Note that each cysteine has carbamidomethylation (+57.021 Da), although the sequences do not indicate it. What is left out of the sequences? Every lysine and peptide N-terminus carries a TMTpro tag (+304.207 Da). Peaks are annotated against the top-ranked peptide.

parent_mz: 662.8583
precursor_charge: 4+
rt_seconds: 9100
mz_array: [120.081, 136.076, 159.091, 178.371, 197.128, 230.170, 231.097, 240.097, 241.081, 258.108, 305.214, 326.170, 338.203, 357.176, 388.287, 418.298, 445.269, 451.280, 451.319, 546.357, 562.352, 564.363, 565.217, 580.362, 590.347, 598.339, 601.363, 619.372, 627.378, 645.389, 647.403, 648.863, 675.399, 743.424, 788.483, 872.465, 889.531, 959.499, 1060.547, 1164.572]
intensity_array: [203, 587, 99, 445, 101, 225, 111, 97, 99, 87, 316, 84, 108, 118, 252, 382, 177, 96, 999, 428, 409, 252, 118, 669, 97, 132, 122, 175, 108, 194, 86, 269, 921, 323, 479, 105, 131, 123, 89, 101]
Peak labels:
* 451.319 = y1
* 675.399 = b3
* 580.362 = y2
* 136.076 = immonium Y
* 788.483 = b4
* 546.357 = b2
* 562.352 = y2-H2O
* 418.298 = b1
* 743.424 = y3
* 305.214 = cleaved tag
* 889.531 = b5
* 959.499 = y5
* 357.176 = int(QLD)
* 231.097 = int(TE)
* 872.465 = y4
* 240.097 = int(QE-H2O)
* 1060.547 = y6
* 258.108 = int(QE)
* 647.403 = a3
Sequence: IQEITEQLDITTSEYEK
ID confidence: firm
Other contenders: -
Share of listed intensity explained: 65%
Bonds covered: 11 of 16
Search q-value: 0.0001
Source protein: 60 kDa heat shock protein, mitochondrial (Hspd1, P63038)
Position in protein: 371-387
Organism: Mus musculus
Measured neutral mass: 2647.404 Da
Residues whose order the peaks leave open: E6-T11

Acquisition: The sample originates from Mus musculus. Sample details: material: pancreas tissue; extract: phosphopeptide enrichment (Fe-NTA). Proteolysis was carried out with trypsin. MS/MS on Orbitrap Fusion Lumos, fragmentation by HCD.